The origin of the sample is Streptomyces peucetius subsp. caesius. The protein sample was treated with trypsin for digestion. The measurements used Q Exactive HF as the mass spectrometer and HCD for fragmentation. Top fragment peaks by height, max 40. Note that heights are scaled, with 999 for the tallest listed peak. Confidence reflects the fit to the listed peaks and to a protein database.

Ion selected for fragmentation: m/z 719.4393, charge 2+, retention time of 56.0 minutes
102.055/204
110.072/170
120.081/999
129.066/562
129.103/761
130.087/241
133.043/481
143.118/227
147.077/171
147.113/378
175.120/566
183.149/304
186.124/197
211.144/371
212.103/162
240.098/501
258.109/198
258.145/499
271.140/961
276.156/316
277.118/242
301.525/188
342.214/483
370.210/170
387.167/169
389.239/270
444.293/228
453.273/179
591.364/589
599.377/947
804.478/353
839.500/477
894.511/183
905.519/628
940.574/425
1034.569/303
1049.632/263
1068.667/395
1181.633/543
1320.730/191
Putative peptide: VGNVKDLLPLLEK - secure
Chemical formula: C66H116N16O19
Monoisotopic mass: 1436.8603 Da
Error: +2.6 ppm
Cleavages seen: 7 of 12
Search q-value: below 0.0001
Protein: Chaperonin GroEL (groL, A0ABY6I7C9)
Precursor neutral mass: 1436.864 Da
Ions assigned:
102.055/204 = imm E
110.072/170 = ?
120.081/999 = ?
129.066/562 = ?
129.103/761 = a2
130.087/241 = y1-NH3
133.043/481 = ?
143.118/227 = ?
147.077/171 = ?
147.113/378 = y1
175.120/566 = ?
183.149/304 = ?
186.124/197 = ?
211.144/371 = ?
212.103/162 = ?
240.098/501 = ?
258.109/198 = ?
258.145/499 = y2-H2O
271.140/961 = b3
276.156/316 = y2
277.118/242 = ?
301.525/188 = ?
342.214/483 = a4
370.210/170 = b4
387.167/169 = ?
389.239/270 = y3
444.293/228 = ?
453.273/179 = internal PLLE
591.364/589 = ?
599.377/947 = y5
804.478/353 = ?
839.500/477 = b8
894.511/183 = ?
905.519/628 = ?
940.574/425 = y8
1034.569/303 = ?
1049.632/263 = b10
1068.667/395 = y9
1181.633/543 = ?
1320.730/191 = ?